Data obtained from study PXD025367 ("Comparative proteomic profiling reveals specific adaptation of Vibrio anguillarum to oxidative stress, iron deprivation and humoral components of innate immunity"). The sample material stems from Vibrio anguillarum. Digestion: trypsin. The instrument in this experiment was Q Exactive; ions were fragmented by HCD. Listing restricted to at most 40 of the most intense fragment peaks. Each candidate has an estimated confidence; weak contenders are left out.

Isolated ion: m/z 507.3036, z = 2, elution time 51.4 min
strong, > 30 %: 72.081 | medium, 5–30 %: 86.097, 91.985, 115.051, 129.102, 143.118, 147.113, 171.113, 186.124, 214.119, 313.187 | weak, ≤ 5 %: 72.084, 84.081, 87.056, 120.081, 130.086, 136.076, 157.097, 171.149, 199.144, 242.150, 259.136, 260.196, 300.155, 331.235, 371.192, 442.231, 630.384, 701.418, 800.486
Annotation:
147.113,y1 +K
260.196,y2 +L
331.235,y3 +A
630.384,y6 +AVE
701.418,y7 +A
800.486,y8 +V
115.051,b1 +[+43.0058]-A
214.119,b2 +V
313.187,b3 +V
129.102,y1-H2O
130.086,y1-NH3
87.056,a1
186.124,a2
143.118,internal-VA-CO
171.113,internal-VA
171.149,internal-VV-CO
199.144,internal-VV
242.150,internal-VAA
300.155,internal-AVE
371.192,internal-AAVE
72.081,imm(V)
84.081,imm(K-NH3)
86.097,imm(L/I)
Likeliest peptide: [+43.0058]-AVVAAVEALK
Reliability: probable, 85%
Alternatives: something unlisted [outside chance, 15%]
Molecular formula: C45H80N12O14; Matched intensity: 92%; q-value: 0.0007; Residues the ladder does not order: A5-E7